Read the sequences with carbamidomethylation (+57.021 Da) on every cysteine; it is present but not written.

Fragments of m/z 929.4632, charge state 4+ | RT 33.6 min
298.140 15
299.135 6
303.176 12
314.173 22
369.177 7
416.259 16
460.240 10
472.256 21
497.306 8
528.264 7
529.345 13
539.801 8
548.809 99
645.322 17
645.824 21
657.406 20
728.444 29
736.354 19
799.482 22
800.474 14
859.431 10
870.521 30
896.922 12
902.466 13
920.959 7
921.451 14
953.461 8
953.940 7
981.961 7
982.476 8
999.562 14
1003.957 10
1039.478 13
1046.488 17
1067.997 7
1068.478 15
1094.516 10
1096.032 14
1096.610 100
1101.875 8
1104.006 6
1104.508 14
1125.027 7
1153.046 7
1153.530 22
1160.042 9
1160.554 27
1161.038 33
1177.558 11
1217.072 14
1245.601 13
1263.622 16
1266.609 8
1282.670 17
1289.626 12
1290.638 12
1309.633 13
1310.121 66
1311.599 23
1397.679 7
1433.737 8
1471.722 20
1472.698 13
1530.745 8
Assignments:
- y2 +QR, 303.176
- y3 +L, 416.259
- y4 +L, 529.345
- y5 +Q, 657.406
- y6 +A, 728.444
- y7 +A, 799.482
- y8 +A, 870.521
- y9 +E, 999.562
- y10 +P, 1096.610
- y10²⁺, 548.809
- y12 +GE, 1282.670
- y32³⁺, 1177.558
- b3 +AIE, 314.173
- b5 +VD, 528.264
- b19²⁺, 1039.478
- b20²⁺ +L, 1096.032
- b21²⁺ +E, 1160.554
- b22²⁺ +L, 1217.072
- b23²⁺ +G, 1245.601
- b24²⁺ +E, 1310.121
- y10-H2O²⁺, 539.801
- int(PEA), 298.140
- int(PEAA), 369.177
Suggested sequence: AIEVDPTEAEAHRDAALCQLELGEPEAAAQLLQR
P(correct): 99%
Other possibilities: n/a
Modifications: only the fixed ones
Formula: C157H256N46O56S
Calculated monoisotopic mass: 3713.8319 Da
Share of listed intensity explained: 54%
Bonds covered: 17 of 33
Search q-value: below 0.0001
Source protein: Tetratricopeptide repeat protein (MXAN_3218, Q1D7F6)
Residues: 65-98
Organism: Myxococcus xanthus
Observed mass: 3713.824 Da
Order not shown by the fragments: A1-I2, V4-D5, P6-Q19, Q33-R34

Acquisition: The sample under study is from Myxococcus xanthus DK 1622. Conditions of this sample: strain: DK1622 background; material: cells. Protease used: trypsin. Mass spectrometer Orbitrap Exploris 480, fragmentation HCD.